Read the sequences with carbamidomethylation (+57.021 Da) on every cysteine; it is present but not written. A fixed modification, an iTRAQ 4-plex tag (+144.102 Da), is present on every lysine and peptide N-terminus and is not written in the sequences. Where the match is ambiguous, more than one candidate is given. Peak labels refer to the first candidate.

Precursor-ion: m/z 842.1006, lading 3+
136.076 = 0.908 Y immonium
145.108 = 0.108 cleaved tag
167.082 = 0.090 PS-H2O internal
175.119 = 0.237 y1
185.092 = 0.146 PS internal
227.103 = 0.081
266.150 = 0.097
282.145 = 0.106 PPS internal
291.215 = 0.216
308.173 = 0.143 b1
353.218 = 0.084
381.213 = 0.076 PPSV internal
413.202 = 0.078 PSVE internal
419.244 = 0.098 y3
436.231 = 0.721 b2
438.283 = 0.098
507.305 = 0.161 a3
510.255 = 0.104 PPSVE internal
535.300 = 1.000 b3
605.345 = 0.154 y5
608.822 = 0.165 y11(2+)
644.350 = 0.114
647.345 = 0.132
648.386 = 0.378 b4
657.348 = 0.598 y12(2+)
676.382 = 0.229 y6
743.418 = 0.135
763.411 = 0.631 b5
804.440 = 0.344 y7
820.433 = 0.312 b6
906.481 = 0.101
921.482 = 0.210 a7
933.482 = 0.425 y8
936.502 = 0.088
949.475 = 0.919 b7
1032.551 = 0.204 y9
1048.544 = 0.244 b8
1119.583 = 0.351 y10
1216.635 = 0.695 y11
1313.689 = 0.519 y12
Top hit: YQVLDGEVYPPSVEQASVLMR
Assignment confidence: very high
Calculated mass: 2523.2801 Da
Mass error: -0.1 ppm
Share of listed intensity explained: 90%
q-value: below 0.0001
From protein: Prostaglandin G/H synthase 1 (Ptgs1, P22437)
Organism: Mus musculus
Observed mass: 2523.280 Da
Residues the ladder does not order: S17-V18, L19-M20

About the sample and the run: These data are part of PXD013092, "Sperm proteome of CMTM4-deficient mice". Derived from Mus musculus. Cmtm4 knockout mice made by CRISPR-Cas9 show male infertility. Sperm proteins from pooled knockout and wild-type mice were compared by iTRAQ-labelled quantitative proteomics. Conditions of this sample: material: sperm; itraq mix: Cmtm4 knockout and wild type. The protein sample was treated with trypsin for digestion. Instrument = Q Exactive.